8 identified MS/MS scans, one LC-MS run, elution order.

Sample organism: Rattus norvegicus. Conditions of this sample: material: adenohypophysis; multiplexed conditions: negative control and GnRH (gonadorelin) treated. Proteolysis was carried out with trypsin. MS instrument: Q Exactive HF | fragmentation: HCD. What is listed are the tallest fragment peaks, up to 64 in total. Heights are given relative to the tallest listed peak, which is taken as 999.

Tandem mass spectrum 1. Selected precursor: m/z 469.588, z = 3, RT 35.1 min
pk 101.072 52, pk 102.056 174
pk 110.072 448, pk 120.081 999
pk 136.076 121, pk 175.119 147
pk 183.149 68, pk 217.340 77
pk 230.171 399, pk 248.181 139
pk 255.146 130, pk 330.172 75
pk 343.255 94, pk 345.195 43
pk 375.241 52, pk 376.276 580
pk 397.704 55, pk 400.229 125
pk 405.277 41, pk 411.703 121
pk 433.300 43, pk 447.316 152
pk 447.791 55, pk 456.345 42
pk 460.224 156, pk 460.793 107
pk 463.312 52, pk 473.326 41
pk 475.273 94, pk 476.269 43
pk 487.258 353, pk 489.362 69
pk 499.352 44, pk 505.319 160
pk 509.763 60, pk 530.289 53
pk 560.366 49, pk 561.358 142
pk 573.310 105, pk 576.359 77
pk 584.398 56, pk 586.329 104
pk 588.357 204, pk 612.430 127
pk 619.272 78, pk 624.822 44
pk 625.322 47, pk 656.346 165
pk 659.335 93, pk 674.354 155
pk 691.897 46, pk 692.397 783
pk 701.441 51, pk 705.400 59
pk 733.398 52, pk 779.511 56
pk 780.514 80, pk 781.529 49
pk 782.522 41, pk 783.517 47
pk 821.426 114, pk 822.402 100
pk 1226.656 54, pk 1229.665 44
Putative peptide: (tmt)-DDITFVSGAPR (prob. 0.99)
Calculated mass: 1405.7404 Da
Protein's organism: Rattus norvegicus
Observed mass: 1405.742 Da
Explained peaks: 175.119 [y1], 400.229 [y4], 487.258 [y5], 586.329 [y6], 733.398 [y7], 345.195 [b1], 460.224 [b2], 573.310 [b3], 674.354 [b4], 821.426 [b5], 255.146 [y2-NH3], 656.346 [b4-H2O], 120.081 [F immonium], 230.171 [cleaved tag]
Probably mixed in: (tmt)-ASSLIEEAK(tmt)/3 at m/z 469.28, with 376.276 [y1], 475.273 [b3], 576.359 [y3], 588.357 [b4], 701.441 [b5], 705.400 [y4]

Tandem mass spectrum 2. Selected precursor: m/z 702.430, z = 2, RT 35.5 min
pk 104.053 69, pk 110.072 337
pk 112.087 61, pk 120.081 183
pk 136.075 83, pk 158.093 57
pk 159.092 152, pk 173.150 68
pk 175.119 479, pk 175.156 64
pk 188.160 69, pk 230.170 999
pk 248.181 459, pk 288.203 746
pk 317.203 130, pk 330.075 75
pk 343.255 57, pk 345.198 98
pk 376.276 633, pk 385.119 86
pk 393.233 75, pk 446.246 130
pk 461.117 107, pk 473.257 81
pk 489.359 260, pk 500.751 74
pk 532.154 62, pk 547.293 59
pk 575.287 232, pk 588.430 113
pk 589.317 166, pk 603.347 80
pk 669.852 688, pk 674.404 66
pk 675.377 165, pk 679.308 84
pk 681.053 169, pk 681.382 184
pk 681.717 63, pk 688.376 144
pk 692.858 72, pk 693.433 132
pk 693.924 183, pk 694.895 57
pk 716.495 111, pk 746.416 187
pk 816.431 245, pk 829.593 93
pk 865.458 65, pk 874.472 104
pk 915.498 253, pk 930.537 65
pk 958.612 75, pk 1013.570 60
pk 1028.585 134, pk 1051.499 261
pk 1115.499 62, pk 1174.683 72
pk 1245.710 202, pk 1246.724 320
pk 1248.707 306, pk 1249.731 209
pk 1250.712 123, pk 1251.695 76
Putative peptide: (tmt)-SEELQVIK(tmt) (prob. 0.99)
Calculated mass: 1402.8437 Da
Observed mass: 1402.845 Da
Explained peaks: 376.276 [y1], 489.359 [y2], 588.430 [y3], 716.495 [y4], 958.612 [y6], 317.203 [b1], 446.246 [b2], 575.287 [b3], 688.376 [b4], 816.431 [b5], 915.498 [b6], 1028.585 [b7], 547.293 [a3], 693.433 [precursor-H2O++], 693.924 [precursor-NH3++], 230.170 [cleaved tag]

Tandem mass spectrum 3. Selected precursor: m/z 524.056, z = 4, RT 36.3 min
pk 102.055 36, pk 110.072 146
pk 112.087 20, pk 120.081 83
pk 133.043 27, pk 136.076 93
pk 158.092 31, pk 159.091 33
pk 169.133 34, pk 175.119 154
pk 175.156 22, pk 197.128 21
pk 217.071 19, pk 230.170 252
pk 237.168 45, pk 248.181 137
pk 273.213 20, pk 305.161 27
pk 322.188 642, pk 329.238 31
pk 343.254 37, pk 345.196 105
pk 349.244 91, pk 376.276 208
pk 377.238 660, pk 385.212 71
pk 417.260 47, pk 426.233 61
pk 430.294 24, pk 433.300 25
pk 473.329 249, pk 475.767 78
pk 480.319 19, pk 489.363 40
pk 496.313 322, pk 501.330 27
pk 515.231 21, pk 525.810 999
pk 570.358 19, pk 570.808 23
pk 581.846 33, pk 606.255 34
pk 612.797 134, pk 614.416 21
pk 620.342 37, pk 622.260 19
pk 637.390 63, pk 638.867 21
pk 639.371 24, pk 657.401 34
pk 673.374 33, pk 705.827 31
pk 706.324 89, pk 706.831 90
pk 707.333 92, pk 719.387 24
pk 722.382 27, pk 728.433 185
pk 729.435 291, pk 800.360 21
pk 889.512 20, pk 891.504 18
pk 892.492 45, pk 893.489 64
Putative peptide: (tmt)-IQDHQVVINC(cam)AIPK(tmt) (prob. 0.90)
Calculated mass: 2092.1869 Da
Protein's organism: Rattus norvegicus
Observed mass: 2092.195 Da
Explained peaks: 376.276 [y1], 473.329 [y2], 237.168 [y2++], 343.254 [b1], 426.233 [b5++], 475.767 [b6++], 581.846 [b8++], 638.867 [b9++], 110.072 [H immonium], 133.043 [C(cam) immonium], 230.170 [cleaved tag], 639.371 [b9++ M+1]

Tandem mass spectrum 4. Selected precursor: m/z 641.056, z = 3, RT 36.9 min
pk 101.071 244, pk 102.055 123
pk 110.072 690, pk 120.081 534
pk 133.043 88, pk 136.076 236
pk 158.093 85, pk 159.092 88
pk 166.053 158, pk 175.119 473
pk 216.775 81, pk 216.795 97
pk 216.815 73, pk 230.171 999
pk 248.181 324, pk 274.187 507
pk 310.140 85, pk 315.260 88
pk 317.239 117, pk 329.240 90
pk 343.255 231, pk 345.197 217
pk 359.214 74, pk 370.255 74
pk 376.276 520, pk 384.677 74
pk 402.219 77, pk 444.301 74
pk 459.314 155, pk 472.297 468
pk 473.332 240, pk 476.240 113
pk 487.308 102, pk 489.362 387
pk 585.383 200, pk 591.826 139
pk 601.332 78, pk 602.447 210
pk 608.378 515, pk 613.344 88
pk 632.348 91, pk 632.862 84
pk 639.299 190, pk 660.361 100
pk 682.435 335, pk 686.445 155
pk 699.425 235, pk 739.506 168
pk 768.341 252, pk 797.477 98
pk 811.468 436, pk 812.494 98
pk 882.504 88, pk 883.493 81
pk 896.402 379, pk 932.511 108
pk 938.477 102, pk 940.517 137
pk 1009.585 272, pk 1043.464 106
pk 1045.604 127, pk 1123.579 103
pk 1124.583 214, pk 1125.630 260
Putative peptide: (tmt)-VQLTTC(cam)IHHIIK(tmt) (prob. 0.99)
Calculated mass: 1920.1385 Da
Observed mass: 1920.146 Da
Explained peaks: 376.276 [y1], 489.362 [y2], 602.447 [y3], 739.506 [y4], 370.255 [y4++], 329.240 [b1], 932.511 [b6], 1045.604 [b7], 591.826 [b8++], 660.361 [b9++], 101.071 [Q immonium], 110.072 [H immonium], 133.043 [C(cam) immonium], 230.171 [cleaved tag]

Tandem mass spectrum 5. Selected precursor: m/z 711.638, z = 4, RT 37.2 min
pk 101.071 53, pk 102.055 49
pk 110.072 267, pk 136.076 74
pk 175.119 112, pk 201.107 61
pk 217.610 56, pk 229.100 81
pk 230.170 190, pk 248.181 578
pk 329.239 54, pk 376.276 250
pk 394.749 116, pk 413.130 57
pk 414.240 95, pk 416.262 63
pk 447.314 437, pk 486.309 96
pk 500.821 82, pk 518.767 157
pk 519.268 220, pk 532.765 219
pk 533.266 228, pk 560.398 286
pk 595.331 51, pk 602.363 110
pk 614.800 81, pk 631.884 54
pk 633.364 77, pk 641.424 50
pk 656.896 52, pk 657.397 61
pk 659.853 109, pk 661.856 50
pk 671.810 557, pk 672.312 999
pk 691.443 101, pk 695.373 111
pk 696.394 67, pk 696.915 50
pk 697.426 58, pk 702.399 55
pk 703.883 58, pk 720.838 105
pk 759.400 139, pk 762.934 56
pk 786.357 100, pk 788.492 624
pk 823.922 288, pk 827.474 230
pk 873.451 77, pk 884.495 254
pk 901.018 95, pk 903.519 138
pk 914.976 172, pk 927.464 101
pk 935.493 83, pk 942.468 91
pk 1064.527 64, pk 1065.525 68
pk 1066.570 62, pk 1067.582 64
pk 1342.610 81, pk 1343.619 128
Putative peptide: (tmt)-VIAQPENHAEAQEVTIGPQSVAVAR (prob. 0.99)
Calculated mass: 2842.5140 Da
Protein's organism: Rattus norvegicus
Observed mass: 2842.523 Da
Explained peaks: 175.119 [y1], 416.262 [y4], 602.363 [y6], 827.474 [y8], 414.240 [y8++], 884.495 [y9], 329.239 [b1], 641.424 [b4], 595.331 [b9++], 659.853 [b10++], 695.373 [b11++], 759.400 [b12++], 823.922 [b13++], 873.451 [b14++], 914.976 [b15-H2O++], 101.071 [Q immonium], 102.055 [E immonium], 110.072 [H immonium], 230.170 [cleaved tag]

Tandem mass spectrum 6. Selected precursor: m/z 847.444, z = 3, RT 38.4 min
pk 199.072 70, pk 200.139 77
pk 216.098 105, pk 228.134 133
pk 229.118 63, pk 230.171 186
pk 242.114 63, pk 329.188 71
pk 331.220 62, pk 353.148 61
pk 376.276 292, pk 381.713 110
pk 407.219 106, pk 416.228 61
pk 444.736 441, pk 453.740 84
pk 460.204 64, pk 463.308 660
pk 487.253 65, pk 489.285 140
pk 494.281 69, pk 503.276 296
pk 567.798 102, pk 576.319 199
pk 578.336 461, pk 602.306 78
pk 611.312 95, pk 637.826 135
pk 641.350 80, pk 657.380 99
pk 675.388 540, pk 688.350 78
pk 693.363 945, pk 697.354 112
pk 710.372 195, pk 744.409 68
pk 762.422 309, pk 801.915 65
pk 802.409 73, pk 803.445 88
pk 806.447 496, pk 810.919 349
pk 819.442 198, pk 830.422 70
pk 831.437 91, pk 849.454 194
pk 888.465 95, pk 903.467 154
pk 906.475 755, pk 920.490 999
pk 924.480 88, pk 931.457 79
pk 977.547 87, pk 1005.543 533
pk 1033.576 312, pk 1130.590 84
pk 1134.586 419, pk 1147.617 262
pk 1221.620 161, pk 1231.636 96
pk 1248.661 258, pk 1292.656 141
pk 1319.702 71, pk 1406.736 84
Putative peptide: (tmt)-TSASVSSGVESATNLNLDDSK(tmt) (prob. 0.99)
Calculated mass: 2539.3019 Da
Observed mass: 2539.310 Da
Explained peaks: 376.276 [y1], 463.308 [y2], 578.336 [y3], 693.363 [y4], 806.447 [y5], 920.490 [y6], 1033.576 [y7], 1147.617 [y8], 1248.661 [y9], 1319.702 [y10], 1406.736 [y11], 331.220 [b1], 489.285 [b3], 576.319 [b4], 675.388 [b5], 762.422 [b6], 849.454 [b7], 906.475 [b8], 1005.543 [b9], 1134.586 [b10], 1221.620 [b11], 1292.656 [b12], 903.467 [y6-NH3], 1130.590 [y8-NH3], 1231.636 [y9-NH3], 657.380 [b5-H2O], 744.409 [b6-H2O], 831.437 [b7-H2O], 888.465 [b8-H2O], 977.547 [a9], 200.139 [internal-NL-CO], 216.098 [internal-TN], 228.134 [internal-NL], 229.118 [internal-VE], 230.171 [cleaved tag]

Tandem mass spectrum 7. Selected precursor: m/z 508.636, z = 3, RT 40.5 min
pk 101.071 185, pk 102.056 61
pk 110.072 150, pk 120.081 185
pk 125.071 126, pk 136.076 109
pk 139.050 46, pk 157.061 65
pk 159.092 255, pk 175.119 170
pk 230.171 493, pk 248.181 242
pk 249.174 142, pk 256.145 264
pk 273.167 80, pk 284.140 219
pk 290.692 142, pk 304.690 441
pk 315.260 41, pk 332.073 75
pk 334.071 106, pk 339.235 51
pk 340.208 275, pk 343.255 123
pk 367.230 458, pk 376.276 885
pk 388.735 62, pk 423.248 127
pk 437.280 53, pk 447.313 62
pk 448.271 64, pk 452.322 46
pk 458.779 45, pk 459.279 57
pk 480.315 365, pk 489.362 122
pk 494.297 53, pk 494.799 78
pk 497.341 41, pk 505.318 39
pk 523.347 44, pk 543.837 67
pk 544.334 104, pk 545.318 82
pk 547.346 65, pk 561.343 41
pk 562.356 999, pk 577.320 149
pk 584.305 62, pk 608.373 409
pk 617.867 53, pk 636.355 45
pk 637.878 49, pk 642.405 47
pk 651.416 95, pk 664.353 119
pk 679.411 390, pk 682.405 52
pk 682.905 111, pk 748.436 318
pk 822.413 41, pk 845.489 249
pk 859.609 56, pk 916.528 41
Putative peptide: (tmt)-HIQAPWWK(tmt) (prob. 0.99)
Calculated mass: 1522.8814 Da
Protein's organism: Rattus norvegicus
Observed mass: 1522.886 Da
Explained peaks: 376.276 [y1], 562.356 [y2], 748.436 [y3], 845.489 [y4], 423.248 [y4++], 916.528 [y5], 367.230 [b1], 480.315 [b2], 608.373 [b3], 304.690 [b3++], 679.411 [b4], 340.208 [b4++], 388.735 [b5++], 273.167 [y2-NH3++], 339.235 [a1], 452.322 [a2], 651.416 [a4], 256.145 [internal-PW-CO], 284.140 [internal-PW], 101.071 [Q immonium], 110.072 [H immonium], 159.092 [W immonium], 230.171 [cleaved tag]

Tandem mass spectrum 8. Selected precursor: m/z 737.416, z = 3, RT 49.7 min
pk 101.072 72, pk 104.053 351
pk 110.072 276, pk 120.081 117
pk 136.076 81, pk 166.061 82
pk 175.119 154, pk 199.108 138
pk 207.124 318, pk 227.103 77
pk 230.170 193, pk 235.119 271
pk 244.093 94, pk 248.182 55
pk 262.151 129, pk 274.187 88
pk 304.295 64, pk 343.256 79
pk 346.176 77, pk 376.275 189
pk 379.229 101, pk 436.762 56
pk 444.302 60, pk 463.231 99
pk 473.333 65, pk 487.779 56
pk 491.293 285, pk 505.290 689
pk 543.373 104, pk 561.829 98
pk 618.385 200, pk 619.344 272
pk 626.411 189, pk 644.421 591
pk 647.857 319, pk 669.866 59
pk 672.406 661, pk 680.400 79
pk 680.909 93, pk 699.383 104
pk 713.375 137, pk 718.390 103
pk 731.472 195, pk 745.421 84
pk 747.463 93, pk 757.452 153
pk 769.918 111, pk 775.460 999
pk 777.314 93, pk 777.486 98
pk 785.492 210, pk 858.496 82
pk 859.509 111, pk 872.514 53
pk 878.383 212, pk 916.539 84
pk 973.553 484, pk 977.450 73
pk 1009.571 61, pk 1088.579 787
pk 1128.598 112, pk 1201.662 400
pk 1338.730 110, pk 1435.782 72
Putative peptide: (tmt)-LTVTMPHIDGMLPVISTR (prob. 0.99)
Calculated mass: 2209.2166 Da
Observed mass: 2209.226 Da
Explained peaks: 175.119 [y1], 672.406 [y6], 785.492 [y7], 916.539 [y8], 973.553 [y9], 1088.579 [y10], 1201.662 [y11], 1338.730 [y12], 669.866 [y12++], 1435.782 [y13], 718.390 [y13++], 343.256 [b1], 444.302 [b2], 543.373 [b3], 644.421 [b4], 775.460 [b5], 872.514 [b6], 1009.571 [b7], 505.290 [b7++], 561.829 [b8++], 619.344 [b9++], 647.857 [b10++], 713.375 [b11++], 769.918 [b12++], 346.176 [y3-NH3], 626.411 [b4-H2O], 757.452 [b5-H2O], 747.463 [a5], 207.124 [internal-PH-CO], 235.119 [internal-PH], 463.231 [internal-PHID], 104.053 [M immonium], 110.072 [H immonium], 230.170 [cleaved tag]